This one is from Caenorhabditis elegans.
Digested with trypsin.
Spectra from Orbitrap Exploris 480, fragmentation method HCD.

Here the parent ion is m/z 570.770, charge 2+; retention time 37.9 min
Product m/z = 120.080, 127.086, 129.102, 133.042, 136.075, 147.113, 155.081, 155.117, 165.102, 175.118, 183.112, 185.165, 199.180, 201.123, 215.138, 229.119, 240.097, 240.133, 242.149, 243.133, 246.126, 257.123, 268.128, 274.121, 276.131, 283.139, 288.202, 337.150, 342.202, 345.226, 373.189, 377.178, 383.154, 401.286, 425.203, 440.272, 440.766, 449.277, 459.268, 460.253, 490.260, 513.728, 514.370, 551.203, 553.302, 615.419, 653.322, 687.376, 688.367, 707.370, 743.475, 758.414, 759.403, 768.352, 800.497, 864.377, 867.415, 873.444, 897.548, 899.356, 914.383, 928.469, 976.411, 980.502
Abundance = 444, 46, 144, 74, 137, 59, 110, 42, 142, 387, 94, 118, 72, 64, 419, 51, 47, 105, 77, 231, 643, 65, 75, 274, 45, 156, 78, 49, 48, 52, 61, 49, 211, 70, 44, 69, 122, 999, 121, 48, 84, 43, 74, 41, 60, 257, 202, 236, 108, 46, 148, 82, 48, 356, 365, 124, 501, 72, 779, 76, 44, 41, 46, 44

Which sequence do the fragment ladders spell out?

Precursor neutral mass is 1139.525 Da (m/z 570.770, charge state 2+).

We read the y series from the C-terminus, starting from water plus a proton (19.018):
y1 175.118: +156.100 = R
y3 377.178: +202.060 = a gap (could be A + M, or D + S, in either order)
y4 490.260: +113.082 = L/I
y5 653.322: +163.062 = Y
y6 768.352: +115.030 = D
y7 867.415: +99.063 = V
y8 980.502: +113.087 = L/I
Last y ion to MH+: 160.03 = C(+57.02)

Series: b; read from: N-terminus; start: a proton (1.007):
b2 274.121: +273.114 = a gap (could be C(+57.02) + L/I, or S + W, in either order)
b3 373.189: +99.068 = V

So far the sequence reads C(cam)LVDYL<202.060>R, with masses in place of the unread parts. L is written for L/I.

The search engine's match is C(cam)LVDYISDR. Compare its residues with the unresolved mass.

202.060 = SD (calculated 202.059)
The peptide's calculated mass is 1139.528 Da.

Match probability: 99%
Peak identities:
m/z 246.126: a2
m/z 867.415: y7
m/z 175.118: y1
m/z 768.352: y6
m/z 274.121: b2
m/z 653.322: y5
m/z 136.075: Y immonium
m/z 490.260: y4
m/z 133.042: a1
m/z 373.189: b3
m/z 377.178: y3
m/z 425.203: y7-H2O^2
m/z 980.502: y8